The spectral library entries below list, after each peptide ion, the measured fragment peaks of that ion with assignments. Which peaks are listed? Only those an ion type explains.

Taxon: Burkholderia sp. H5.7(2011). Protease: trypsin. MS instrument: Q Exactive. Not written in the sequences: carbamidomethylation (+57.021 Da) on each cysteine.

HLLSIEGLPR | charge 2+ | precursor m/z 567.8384
884.521(100) y8+
110.072(99) imm H
251.150(86) b2+
223.156(85) a2+
771.436(41) y7+
86.097(35) imm L/I
997.605(32) y9+
346.224(31) b3-H2O+
442.278(19) y4+
255.145(16) y2-NH3+
175.119(10) y1+
571.321(10) y5+
684.404(9) y6+
272.171(9) y2+
364.234(7) b3+
559.334(5) precursor-H2O++ isotope
558.831(5) precursor-H2O++
201.124(4) internal LS
199.181(4) internal LL-CO
433.258(3) b4-H2O+
866.511(3) y8-H2O+
84.045(3) imm E-H2O
102.055(3) imm E
173.129(3) internal LS-CO
143.118(2) internal GL-CO
112.087(2) imm R-NH3
171.113(2) internal GL
451.268(2) b4+
158.093(2) y1-NH3+
227.175(2) internal LL
387.191(2) internal SIEG
546.342(1) b5-H2O+
Conf.: confident, 99%

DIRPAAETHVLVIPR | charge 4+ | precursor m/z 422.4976
597.408(100) y5+
201.123(76) a2+
272.171(67) y2+
696.477(44) y6+
484.324(42) y4+
175.118(32) y1+
496.252(32) b9++
255.145(25) y2-NH3+
545.784(21) b10++
553.307(17) b5+
486.955(15) y13+++
385.260(11) y3+
602.327(10) b11++
239.114(10) internal TH
854.438(9) b8+
567.835(9) y10++
185.165(5) internal VL-CO
213.160(5) internal VL
417.272(5) y7++
467.796(5) y8++
237.135(4) internal HV
833.534(4) y7+
229.119(4) b2+
157.108(4) y1-H2O+
254.162(4) y2-H2O+
338.182(3) internal THV
193.113(3) b3++
158.093(3) y1-NH3+
209.139(3) internal HV-CO
Conf.: confident, 99%

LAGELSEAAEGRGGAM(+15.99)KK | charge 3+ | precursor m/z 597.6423
803.898(100) y16++
157.133(97) a2+
654.321(74) y13++
710.862(70) y14++
185.129(65) b2+
839.917(53) y17++ isotope
129.102(49) y1-H2O+
771.901(48) y16-CH4SO++
839.415(40) y17++
371.193(32) b4+
622.326(30) y13-CH4SO++
807.410(26) y17-CH4SO++
242.150(25) b3+
678.866(23) y14-CH4SO++
147.113(23) y1+
187.071(23) internal GE
258.108(22) internal AGE
300.154(17) internal GEL
775.372(17) y15++
275.207(9) y2+
546.286(8) y11++
1020.509(7) y10+
794.885(7) y16-H2O++
611.305(7) y12++ isotope
820.432(7) y8+
217.082(6) internal SE
159.077(6) internal GE-CO
1091.547(6) y11+
130.086(6) y1-NH3+
610.809(5) y12++
949.472(5) y9+
243.133(5) internal EL
510.767(5) y10++
Conf.: confident, 99%

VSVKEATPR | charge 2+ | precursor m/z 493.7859
444.254(100) y4+
573.298(96) y5+
72.081(82) imm V
701.396(78) y6+
351.200(49) y6++
187.108(27) b2+
400.735(26) y7++
159.113(24) a2+
800.466(24) y7+
175.119(23) y1+
84.081(22) imm K-NH3
70.066(16) imm P
268.165(15) b3-H2O+
484.779(15) precursor-H2O++
342.689(13) y6-NH3++
228.171(13) internal VK
272.172(12) y2+
887.490(12) y8+
102.055(10) imm E
435.245(9) y8-H2O++
426.244(5) y4-H2O+
373.221(5) y3+
555.290(4) y5-H2O+
543.316(4) b5+
84.045(3) imm E-H2O
255.145(3) y2-NH3+
Conf.: confident, 99%

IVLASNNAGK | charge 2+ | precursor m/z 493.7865
86.097(100) imm L/I
185.165(61) a2+
72.082(46) imm V
774.412(43) y8+
129.103(39) y1-H2O+
213.160(29) b2+
84.081(21) imm K-NH3
661.327(21) y7+
590.292(15) y6+
204.135(14) y2+
147.113(12) y1+
275.173(10) y3+
130.087(7) y1-NH3+
186.124(7) y2-H2O+
101.071(6) internal AG-CO
157.134(6) internal LA-CO
873.486(6) y9+
185.128(5) internal LA
87.056(4) imm N
757.385(4) y8-NH3+
326.242(3) b3+
644.307(3) y7-NH3+
387.163(3) internal ASNN
389.211(3) y4+
756.396(2) y8-H2O+
129.066(2) internal AG
573.265(2) y6-NH3+
Conf.: confident, 99%